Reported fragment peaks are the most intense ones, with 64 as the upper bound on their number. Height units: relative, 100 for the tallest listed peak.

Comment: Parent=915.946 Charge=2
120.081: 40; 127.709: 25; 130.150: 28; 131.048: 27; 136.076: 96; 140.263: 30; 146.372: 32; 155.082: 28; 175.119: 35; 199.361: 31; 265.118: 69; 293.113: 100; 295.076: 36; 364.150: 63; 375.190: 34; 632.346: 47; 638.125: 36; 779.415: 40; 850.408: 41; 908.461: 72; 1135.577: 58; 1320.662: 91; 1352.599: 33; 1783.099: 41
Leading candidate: YEAFGQNLEFSWLAR - 0.99
Modifications: none
Formula: C86H119N21O24
Calculated mass: 1829.8737 Da
Matched intensity: 63%
Cleavages seen: 8 of 14
Order taken from the database: Y1-E2, G5-Q6, N7-L8, S11-A14
Annotated peaks: {"immonium F": 120.081, "immonium Y": 136.076, "y1": 175.119, "a2": 265.118, "b2": 293.113, "b3": 364.150, "y5": 632.346, "y6": 779.415, "y7": 908.461, "y9": 1135.577, "y11": 1320.662}

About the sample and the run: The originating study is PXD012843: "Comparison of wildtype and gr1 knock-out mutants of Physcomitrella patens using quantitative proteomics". The sample derives from Physcomitrium patens. Digestion enzyme: trypsin. MS2 spectra: HCD, acquired on Q Exactive.